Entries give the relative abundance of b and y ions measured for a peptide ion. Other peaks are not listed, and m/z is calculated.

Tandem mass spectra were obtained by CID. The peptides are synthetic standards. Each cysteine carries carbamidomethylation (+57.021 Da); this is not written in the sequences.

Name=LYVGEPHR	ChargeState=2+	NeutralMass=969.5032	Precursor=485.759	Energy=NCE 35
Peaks
175.12 : 4 [y1]
277.15 : 51 [b2]
312.18 : 1 [y2]
347.69 : 30 [y6²⁺]
376.22 : 13 [b3]
409.23 : 35 [y3]
429.22 : 11 [y7²⁺]
433.24 : 3 [b4]
538.27 : 6 [y4]
562.29 : 12 [b5]
595.29 : 63 [y5]
694.36 : 100 [y6]
796.40 : 5 [b7]
857.43 : 3 [y7]

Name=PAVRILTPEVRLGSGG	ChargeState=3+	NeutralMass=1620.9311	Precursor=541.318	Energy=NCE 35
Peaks
169.10 : 3 [b2]
212.64 : 5 [b4²⁺]
220.09 : 1 [y3]
269.18 : 4 [b5²⁺]
277.11 : 3 [y4]
323.19 : 1 [y7²⁺]
325.72 : 18 [b6²⁺]
376.24 : 35 [b7²⁺]
390.20 : 5 [y5]
424.27 : 7 [b4]
436.24 : 100 [y9²⁺]
486.76 : 14 [y10²⁺]
489.29 : 10 [b9²⁺]
546.30 : 4 [y6]
599.84 : 3 [y12²⁺]
616.88 : 5 [b11²⁺]
645.37 : 22 [y7]
650.43 : 15 [b6]
673.42 : 5 [b12²⁺]
677.89 : 6 [y13²⁺]
701.93 : 11 [b13²⁺]
727.43 : 32 [y14²⁺]
745.45 : 15 [b14²⁺]
751.48 : 48 [b7]
762.95 : 14 [y15²⁺]
773.96 : 6 [b15²⁺]
774.41 : 17 [y8]
871.46 : 40 [y9]
972.51 : 5 [y10]
977.58 : 1 [b9]

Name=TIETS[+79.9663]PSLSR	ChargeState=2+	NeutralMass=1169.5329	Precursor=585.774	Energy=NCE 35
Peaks
175.12 : 16 [y1]
215.14 : 51 [b2]
262.15 : 17 [y2]
280.16 : 8 [y5²⁺]
344.18 : 34 [b3]
363.66 : 3 [y6²⁺]
375.24 : 11 [y3]
414.19 : 2 [y7²⁺]
445.23 : 28 [b4]
462.27 : 6 [y4]
478.71 : 44 [y8²⁺]
535.25 : 4 [y9²⁺]
612.23 : 2 [b5]
709.28 : 2 [b6]
726.32 : 35 [y6]
796.31 : 7 [b7]
827.37 : 64 [y7]
909.40 : 3 [b8]
956.41 : 100 [y8]
996.43 : 3 [b9]
1069.49 : 1 [y9]

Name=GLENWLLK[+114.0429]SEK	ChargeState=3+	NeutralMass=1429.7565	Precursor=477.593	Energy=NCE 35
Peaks
171.11 : 7 [b2]
303.17 : 4 [y4²⁺]
359.71 : 8 [y5²⁺]
363.19 : 4 [y3]
416.25 : 5 [y6²⁺]
509.29 : 2 [y7²⁺]
534.80 : 2 [b8²⁺]
566.31 : 10 [y8²⁺]
600.28 : 2 [b5]
605.33 : 5 [y4]
630.83 : 100 [y9²⁺]
713.36 : 2 [b6]
718.41 : 5 [y5]